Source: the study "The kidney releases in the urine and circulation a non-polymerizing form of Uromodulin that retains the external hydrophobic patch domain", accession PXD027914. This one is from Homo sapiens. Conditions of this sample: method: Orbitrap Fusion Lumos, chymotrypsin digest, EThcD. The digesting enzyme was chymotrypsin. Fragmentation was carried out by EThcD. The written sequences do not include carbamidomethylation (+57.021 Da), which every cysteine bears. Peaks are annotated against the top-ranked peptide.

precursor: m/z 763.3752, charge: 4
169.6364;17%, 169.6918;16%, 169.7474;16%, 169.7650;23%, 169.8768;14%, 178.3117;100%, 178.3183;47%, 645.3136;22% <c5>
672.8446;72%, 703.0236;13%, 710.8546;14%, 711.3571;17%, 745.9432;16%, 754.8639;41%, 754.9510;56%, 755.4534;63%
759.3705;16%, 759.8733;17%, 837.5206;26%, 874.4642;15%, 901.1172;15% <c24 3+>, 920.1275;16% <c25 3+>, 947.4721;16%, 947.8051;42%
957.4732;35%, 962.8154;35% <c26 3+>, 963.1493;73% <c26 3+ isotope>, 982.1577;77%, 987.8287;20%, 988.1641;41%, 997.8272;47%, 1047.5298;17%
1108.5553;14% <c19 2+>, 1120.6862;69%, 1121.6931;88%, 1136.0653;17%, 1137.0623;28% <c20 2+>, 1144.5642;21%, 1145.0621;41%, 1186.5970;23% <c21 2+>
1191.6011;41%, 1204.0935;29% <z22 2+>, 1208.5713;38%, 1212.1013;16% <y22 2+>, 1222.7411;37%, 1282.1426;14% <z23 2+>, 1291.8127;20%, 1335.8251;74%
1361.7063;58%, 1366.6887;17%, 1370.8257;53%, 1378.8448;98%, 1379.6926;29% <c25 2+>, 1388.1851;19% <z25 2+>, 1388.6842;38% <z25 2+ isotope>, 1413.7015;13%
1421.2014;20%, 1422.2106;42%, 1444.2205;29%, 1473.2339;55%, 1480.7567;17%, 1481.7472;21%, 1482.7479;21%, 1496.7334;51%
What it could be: {"CVDPRHRQGPVNLLSDPEQGVEVTGQY": "90%"}
Modified residues: only the fixed ones; Molecular formula: C129H204N40O44S; Monoisotopic mass: 3049.4676 Da; Intensity explained: 17%; Bond coverage: 9 of 26; Source protein: Inter-alpha-trypsin inhibitor heavy chain H4 (ITIH4, Q14624); Position in protein: 747-773